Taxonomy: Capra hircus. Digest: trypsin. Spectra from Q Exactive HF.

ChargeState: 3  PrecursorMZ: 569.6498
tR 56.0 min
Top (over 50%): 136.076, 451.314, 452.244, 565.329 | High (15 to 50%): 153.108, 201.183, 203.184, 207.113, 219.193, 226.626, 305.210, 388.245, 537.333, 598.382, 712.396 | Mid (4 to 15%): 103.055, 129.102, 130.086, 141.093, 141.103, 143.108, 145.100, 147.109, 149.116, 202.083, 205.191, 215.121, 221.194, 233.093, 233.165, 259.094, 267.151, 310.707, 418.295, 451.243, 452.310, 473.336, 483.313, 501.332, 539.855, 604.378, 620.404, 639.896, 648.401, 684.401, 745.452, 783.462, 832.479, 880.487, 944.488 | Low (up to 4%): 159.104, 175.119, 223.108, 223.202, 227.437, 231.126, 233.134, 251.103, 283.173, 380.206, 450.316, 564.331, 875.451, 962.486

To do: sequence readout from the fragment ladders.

The precursor at m/z 569.6498 with charge 3+ has a neutral mass of 1705.928 Da.

y series (read from the C-terminus; start 19.018, water plus a proton):
y1 451.314: +432.296 = K(+304.21)
y2 598.382: +147.068 = F
y3 745.452: +147.070 = F
y4 832.479: +87.027 = S
Final y -> MH+: 874.46 = residues not identified by this step

b-ion ladder, read starting at the N-terminus, from a single proton (1.007):
b1 452.244: +451.237 = M(+15.99) with the terminal +304.21
b2 565.329: +113.085 = L/I
b3 712.396: +147.067 = F
b4 875.451: +163.055 = Y
b5 962.486: +87.035 = S
Interval from the last b ion to the full peptide (MH+ less H2O): 726.44 = residues not identified by this step

Peptide: [iTRAQ8plex]-M[Oxidation]LFYSFFK[iTRAQ8plex] | calculated mass: 1705.936 Da. These steps cannot tell L from I.

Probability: 0.99
Interpreted peaks: 452.244 (b(1)), 136.076 (Imm-Y), 565.329 (b(2)), 451.314 (y(1)), 598.382 (y(2)), 712.396 (b(3)), 537.333 (a(2)), 305.210 (whole tag), 501.332 (b(2)-CH4SO), 648.401 (b(3)-CH4SO), 684.401 (a(3)), 944.488 (b(5)-H2O), 832.479 (y(4)), 745.452 (y(3)), 251.103 (int. YS), 223.108 (int. YS-CO), 875.451 (b(4)), 962.486 (b(5))